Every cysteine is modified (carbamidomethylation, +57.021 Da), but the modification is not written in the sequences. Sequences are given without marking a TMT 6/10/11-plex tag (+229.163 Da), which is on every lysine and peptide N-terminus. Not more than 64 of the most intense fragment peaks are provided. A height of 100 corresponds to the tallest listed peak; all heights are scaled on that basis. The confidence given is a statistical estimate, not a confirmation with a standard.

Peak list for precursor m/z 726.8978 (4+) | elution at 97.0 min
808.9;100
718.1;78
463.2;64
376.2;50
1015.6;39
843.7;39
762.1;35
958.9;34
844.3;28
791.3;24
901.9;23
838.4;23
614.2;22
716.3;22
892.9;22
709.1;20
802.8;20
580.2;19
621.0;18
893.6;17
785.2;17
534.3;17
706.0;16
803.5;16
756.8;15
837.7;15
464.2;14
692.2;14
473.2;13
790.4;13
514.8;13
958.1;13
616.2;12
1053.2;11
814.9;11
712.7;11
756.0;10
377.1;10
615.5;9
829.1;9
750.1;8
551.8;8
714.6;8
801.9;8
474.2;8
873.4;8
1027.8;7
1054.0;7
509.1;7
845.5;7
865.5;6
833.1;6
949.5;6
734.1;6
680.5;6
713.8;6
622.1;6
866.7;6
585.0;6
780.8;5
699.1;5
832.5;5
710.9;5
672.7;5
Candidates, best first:
  AVQLMQQMANSNGSILPSALSASK [90%]
PTMs: only the fixed ones
Elemental formula: C118[13C]8H216N32[15N]2O39S2
Calculated mass: 2903.5614 Da
Explained intensity: 25%
Bonds covered: 9 of 23
Taxon: Mus musculus
Measured neutral mass: 2903.562 Da
Residues the ladder does not order: A1-M8, A9-N10, S11-N12, S14-I15, P17-S21
Peak annotations:
- 463.2: y(2)
- 376.2: y(1)
- 958.9: b(16)++
- 901.9: b(15)++
- 716.3: y(5)-H2O or b(11)++
- 534.3: y(3)
- 464.2: y(2) 13C
- 377.1: y(1) 13C
- 551.8: y(9)++
- 801.9: b(13)++
- 873.4: y(16)++
- 949.5: b(16)-H2O++
- 680.5: y(12)++
- 780.8: y(14)++

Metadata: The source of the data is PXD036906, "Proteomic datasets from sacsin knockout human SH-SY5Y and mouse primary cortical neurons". The sample is from Mus musculus. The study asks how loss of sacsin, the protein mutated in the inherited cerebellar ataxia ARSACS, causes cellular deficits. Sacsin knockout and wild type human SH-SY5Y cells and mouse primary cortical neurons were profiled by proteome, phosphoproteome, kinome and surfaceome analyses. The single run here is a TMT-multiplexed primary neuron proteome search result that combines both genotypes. Protease: trypsin. The fragments were produced by CID. The fragment scans are low resolution (about ±0.5 m/z).